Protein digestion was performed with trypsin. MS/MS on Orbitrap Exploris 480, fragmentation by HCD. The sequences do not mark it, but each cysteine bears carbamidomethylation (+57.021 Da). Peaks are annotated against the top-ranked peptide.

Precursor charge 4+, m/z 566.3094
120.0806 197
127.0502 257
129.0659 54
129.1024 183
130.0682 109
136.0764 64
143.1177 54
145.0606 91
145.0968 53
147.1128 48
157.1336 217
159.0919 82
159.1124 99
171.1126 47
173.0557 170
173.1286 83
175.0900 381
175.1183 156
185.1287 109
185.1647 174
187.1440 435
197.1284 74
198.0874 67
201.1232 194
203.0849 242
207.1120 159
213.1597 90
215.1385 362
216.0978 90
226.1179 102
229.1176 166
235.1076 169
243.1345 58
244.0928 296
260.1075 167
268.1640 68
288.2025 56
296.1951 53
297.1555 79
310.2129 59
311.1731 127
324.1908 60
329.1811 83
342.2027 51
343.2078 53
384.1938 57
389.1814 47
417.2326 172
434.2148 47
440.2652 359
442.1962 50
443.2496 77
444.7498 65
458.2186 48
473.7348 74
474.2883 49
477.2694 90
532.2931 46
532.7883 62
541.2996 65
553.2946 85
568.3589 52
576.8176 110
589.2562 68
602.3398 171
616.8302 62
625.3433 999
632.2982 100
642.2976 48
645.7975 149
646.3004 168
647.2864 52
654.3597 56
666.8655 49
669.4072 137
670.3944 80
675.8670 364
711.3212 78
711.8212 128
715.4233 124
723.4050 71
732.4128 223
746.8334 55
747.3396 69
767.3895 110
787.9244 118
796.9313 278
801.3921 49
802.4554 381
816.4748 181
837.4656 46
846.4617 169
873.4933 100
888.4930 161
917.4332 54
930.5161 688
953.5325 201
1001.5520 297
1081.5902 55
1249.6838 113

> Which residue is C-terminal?
R (arginine).

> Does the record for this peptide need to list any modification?
No, there is none to report.

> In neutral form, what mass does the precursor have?
The calculation (m/z − 1.00728) × 4 returns 2261.208 Da.

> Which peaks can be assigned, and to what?
120.0806 (immonium F), 145.0606 (a2), 157.1336 (internal AL-CO), 173.0557 (b2), 175.1183 (y1), 185.1287 (internal AL), 185.1647 (internal LV-CO), 187.1440 (internal LT-CO), 197.1284 (internal LT-H2O), 201.1232 (internal VE-CO), 213.1597 (internal LV), 215.1385 (internal LT), 216.0978 (a3), 229.1176 (internal VE), 243.1345 (internal EL), 244.0928 (b3), 297.1555 (internal PAQ), 324.1908 (internal LVE-H2O), 342.2027 (internal LVE), 343.2078 (y3), 417.2326 (y11 3+), 434.2148 (internal PAQH), 440.2652 (y4), 443.2496 (internal TLVE), 458.2186 (b5), 477.2694 (y8 2+), 532.2931 (y9-H2O 2+), 532.7883 (y9-NH3 2+), 541.2996 (y9 2+), 553.2946 (b6-H2O), 568.3589 (y5), 576.8176 (y10 2+), 602.3398 (y16 3+), 616.8302 (y11-NH3 2+), 625.3433 (y11 2+), 666.8655 (y12-H2O 2+), 669.4072 (y6), 675.8670 (y12 2+), 723.4050 (y13-H2O 2+), 732.4128 (y13 2+), 787.9244 (y14-H2O 2+), 796.9313 (y14 2+), 816.4748 (y7), 837.4656 (y15-H2O 2+), 846.4617 (y15 2+), 953.5325 (y8), 1001.5520 (y18-NH3 2+), 1081.5902 (y9), 1249.6838 (y11)

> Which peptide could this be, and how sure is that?
GDALTLVELTPAQHFTKPPAR (prob. 99%)

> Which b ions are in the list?
b2, b3 and b5.

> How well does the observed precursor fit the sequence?
The calculated m/z comes out at 566.3115, for an error of -3.7 ppm.

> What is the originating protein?
DNA topoisomerase 1 (topA, P06612, Escherichia coli), residues 456 to 476.